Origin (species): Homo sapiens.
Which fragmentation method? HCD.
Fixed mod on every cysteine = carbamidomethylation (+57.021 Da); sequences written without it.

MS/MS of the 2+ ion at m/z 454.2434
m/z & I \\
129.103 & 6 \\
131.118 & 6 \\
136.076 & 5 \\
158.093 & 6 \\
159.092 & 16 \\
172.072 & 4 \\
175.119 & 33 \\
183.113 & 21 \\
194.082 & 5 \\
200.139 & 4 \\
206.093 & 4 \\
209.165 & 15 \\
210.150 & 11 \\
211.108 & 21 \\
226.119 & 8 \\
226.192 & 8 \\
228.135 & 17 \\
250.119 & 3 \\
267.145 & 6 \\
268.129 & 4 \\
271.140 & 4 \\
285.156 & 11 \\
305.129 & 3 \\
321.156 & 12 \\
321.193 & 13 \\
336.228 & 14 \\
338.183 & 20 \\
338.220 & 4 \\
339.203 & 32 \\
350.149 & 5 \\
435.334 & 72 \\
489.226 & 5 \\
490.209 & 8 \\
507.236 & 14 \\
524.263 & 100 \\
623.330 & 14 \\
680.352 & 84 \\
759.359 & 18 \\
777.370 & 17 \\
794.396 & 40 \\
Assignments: {"175.12": "y1 +R", "338.18": "y2 +Y", "524.26": "y3 +W", "623.33": "y4 +V", "680.35": "y5 +G", "794.40": "y6 +N", "228.14": "b2 +LN", "285.16": "b3 +G", "158.09": "y1-NH3", "321.16": "y2-NH3", "507.24": "y3-NH3", "777.37": "y6-NH3", "211.11": "b2-NH3", "267.15": "b3-H2O", "268.13": "b3-NH3", "200.14": "a2", "172.07": "int NG", "271.14": "int NGV", "350.15": "int WY", "136.08": "Imm-Y", "159.09": "Imm-W"}
What it could be:
- LNGVWYR: 99%
PTMs: none
Formula: C43H62N12O10
Mass error: +1.2 ppm
Share of listed intensity explained: 63%
Bonds covered: 6 of 6
Order not shown by the fragments: none